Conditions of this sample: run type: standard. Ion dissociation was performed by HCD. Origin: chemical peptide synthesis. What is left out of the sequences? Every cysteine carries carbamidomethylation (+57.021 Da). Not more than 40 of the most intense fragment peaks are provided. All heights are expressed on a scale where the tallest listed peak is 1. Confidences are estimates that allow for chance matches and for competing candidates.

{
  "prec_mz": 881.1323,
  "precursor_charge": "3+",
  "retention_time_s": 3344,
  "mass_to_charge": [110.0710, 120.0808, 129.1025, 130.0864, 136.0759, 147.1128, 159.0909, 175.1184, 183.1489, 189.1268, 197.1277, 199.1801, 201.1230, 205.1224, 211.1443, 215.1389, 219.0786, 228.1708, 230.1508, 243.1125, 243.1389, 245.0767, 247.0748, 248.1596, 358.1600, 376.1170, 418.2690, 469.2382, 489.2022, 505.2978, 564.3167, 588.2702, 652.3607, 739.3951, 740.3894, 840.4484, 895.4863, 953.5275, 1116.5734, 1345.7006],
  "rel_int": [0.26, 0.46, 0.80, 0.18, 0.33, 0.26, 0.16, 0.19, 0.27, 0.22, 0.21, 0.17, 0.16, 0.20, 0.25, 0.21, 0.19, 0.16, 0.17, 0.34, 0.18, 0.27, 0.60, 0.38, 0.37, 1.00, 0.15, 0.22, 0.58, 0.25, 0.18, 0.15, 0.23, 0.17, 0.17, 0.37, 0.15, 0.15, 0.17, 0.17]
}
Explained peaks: 147.1128 y1, 248.1596 y2, 418.2690 y4, 505.2978 y5, 652.3607 y6, 739.3951 y7, 840.4484 y8, 953.5275 y9, 247.0748 b2, 376.1170 b3, 489.2022 b4, 588.2702 b5, 129.1025 y1-18, 130.0864 y1-17, 230.1508 y2-18, 201.1230 y4-17^2+, 219.0786 a2, 197.1277 internal LT-18, 215.1389 internal LT, 228.1708 internal VK, 245.0767 internal DE, 358.1600 internal DEL, 469.2382 internal KPEN, 120.0808 immonium F, 136.0759 immonium Y
Proposed sequence: MDELVKPENKILDYLTSFSGITK 99%
Monoisotopic mass: 2640.3721 Da | Error: +1.1 ppm | Explained intensity: 72%